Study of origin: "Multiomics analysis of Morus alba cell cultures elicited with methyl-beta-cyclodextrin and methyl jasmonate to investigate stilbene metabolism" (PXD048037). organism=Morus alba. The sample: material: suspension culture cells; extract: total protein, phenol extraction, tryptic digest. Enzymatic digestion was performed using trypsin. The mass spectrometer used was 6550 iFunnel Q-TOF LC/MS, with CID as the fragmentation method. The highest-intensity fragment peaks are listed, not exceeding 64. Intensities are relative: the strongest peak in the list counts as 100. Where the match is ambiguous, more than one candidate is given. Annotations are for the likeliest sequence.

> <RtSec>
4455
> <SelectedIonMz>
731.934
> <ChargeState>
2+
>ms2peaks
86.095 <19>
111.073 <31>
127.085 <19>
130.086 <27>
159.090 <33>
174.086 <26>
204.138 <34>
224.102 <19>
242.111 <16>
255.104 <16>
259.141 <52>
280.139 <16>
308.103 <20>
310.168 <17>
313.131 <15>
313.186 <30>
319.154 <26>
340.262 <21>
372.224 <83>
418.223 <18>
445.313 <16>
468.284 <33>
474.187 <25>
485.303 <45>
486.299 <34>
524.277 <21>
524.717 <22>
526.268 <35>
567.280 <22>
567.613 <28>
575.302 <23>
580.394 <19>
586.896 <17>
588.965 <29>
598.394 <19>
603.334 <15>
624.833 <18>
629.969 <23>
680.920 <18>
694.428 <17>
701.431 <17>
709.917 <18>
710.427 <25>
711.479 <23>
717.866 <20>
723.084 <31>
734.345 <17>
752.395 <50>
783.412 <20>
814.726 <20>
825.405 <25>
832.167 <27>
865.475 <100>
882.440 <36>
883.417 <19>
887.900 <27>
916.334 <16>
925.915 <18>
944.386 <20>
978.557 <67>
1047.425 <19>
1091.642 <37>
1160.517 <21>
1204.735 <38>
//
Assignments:
752.395 y8
865.475 y9 +I
978.557 y10 +I
1091.642 y11 +L
1204.735 y12 +I
259.141 b2 +SK(carb)
372.224 b3 +I
485.303 b4 +L
598.394 b5 +I
711.479 b6 +I
130.086 y1-NH3
242.111 b2-NH3
468.284 b4-NH3
340.262 internal-ILI
86.095 imm. L/I
Peptide matches:
1. SK(carb)ILIIGGTGYIGK | 40%